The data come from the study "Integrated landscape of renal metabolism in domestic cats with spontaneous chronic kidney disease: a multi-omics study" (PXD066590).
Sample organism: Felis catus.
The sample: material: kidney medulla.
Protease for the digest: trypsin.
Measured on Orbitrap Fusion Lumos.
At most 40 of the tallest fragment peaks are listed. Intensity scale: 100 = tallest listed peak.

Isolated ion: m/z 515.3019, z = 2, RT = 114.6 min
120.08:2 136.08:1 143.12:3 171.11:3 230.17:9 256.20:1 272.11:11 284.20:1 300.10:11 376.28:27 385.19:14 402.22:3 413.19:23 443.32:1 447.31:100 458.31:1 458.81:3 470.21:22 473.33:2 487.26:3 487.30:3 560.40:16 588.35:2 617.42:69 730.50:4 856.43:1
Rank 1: not identified
Measured neutral mass: 1028.589 Da